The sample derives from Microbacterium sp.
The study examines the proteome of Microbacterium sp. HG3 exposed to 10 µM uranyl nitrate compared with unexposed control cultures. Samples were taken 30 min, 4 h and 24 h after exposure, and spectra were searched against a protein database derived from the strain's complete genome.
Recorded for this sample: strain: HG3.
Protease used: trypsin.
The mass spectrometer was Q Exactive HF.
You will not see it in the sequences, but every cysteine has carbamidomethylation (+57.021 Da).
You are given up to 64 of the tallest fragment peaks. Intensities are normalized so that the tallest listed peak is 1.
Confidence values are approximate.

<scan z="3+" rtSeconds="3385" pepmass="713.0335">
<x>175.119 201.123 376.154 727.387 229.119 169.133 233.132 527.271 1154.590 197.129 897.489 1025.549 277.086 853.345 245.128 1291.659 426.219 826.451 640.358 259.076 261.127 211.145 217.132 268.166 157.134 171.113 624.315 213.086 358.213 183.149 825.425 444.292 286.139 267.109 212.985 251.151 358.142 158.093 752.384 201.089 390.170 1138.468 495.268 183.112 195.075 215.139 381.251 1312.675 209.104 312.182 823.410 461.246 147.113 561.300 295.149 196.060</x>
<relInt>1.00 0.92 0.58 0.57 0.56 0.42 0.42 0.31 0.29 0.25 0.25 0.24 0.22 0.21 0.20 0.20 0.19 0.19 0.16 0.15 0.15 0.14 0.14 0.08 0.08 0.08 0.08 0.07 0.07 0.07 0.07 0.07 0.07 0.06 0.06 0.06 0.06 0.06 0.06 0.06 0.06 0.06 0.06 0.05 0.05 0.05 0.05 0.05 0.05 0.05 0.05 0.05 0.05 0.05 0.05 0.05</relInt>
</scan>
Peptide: VEM(ox)LPFLHEQAVSITNHR - 99%
Modified residues: oxidation on M3 | Elemental formula: C94H149N27O28S | Calculated mass: 2136.0786 Da | Precursor error: +0.0 ppm | Matched intensity: 81% | Observed mass: 2136.079 Da
Fragment annotation: 175.119 -> y1, 201.123 -> a2, 376.154 -> b3, 727.387 -> y6, 229.119 -> b2, 233.132 -> internal M(ox)L-CO, 527.271 -> y4, 1154.590 -> y10, 197.129 -> internal IT-H2O, 897.489 -> y8, 1025.549 -> y9, 277.086 -> internal EM(ox), 245.128 -> internal PF, 1291.659 -> y11, 426.219 -> y3, 826.451 -> y7, 640.358 -> y5, 259.076 -> internal EM(ox)-H2O, 261.127 -> internal M(ox)L, 211.145 -> internal LP, 217.132 -> internal PF-CO, 171.113 -> internal AV, 624.315 -> internal PFLHE, 358.213 -> internal LPF, 183.149 -> internal LP-CO, 267.109 -> internal HE, 251.151 -> internal LH, 358.142 -> b3-H2O, 158.093 -> y1-NH3, 390.170 -> internal EM(ox)L, 495.268 -> internal PFLH, 215.139 -> internal IT, 312.182 -> y2, 295.149 -> y2-NH3